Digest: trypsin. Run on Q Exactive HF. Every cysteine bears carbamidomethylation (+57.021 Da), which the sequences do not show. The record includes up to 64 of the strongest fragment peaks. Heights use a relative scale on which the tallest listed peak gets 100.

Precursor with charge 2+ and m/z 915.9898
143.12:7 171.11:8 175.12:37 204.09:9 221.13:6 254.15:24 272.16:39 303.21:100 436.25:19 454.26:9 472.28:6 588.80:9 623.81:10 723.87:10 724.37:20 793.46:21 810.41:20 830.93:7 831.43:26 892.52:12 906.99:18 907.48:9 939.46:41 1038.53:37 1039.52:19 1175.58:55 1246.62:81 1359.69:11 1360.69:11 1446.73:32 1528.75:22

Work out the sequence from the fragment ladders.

Precursor m/z 915.9898, charge 2+, neutral mass 1829.965 Da.

We read the y series from the C-terminus, starting from water plus a proton (19.018):
y1 175.12: +156.10 = R
y2 303.21: +128.09 = K
y? 810.41: +507.20 = unidentified residues
y? 939.46: +129.05 = E
y? 1038.53: +99.07 = V
y? 1175.58: +137.05 = H
y? 1246.62: +71.04 = A
y? 1359.69: +113.07 = L/I
y? 1446.73: +87.04 = S
Beyond the last y ion, up to the whole peptide (MH+): 384.24 = unidentified residues

The b-ion series, read from the N-terminus, with a start of 1.007 (one proton):
b2 171.11: +170.10 = maybe A + V, or G + L/I; order not shown
b3 272.16: +101.05 = T
b5 472.28: +200.12 = maybe L/I + S, or T + V; order not shown
b? 793.46: +321.18 = unidentified residues
b? 892.52: +99.06 = V
b? 1528.75: +636.23 = unidentified residues
End of the b ladder to MH+ - H2O: 284.21 = maybe K + R; order not shown

From b 272.16, y 1446.73 and the neutral mass: 113.09 = L/I

Result: [170.10]TLSLAHVE[507.20]KR, incomplete where a mass is shown. Mass does not tell L from I, so L stands for either.

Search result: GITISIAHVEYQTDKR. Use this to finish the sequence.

The gap of 170.10 is GI, calculated 170.106.
The gap of 507.20 is YQTD, calculated 507.197.
Calculated mass 1829.964 Da; observed 1829.965 Da.

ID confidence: 99%
Explained peaks: 303.21 [y2+], 1246.62 [y10+], 1175.58 [y9+], 939.46 [y7+], 272.16 [b3+], 175.12 [y1+], 1038.53 [y8+], 1446.73 [y12+], 254.15 [b3-H2O+], 1528.75 [b14+], 793.46 [b8+], 810.41 [y6+], 906.99 [prec-H2O++], 892.52 [b9+], 1360.69 [y11+ 13C], 1359.69 [y11+], 723.87 [y12++], 623.81 [y10++], 907.48 [prec-NH3++], 454.26 [b5-H2O+], 171.11 [b2+], 830.93 [y14++], 143.12 [a2+], 472.28 [b5+]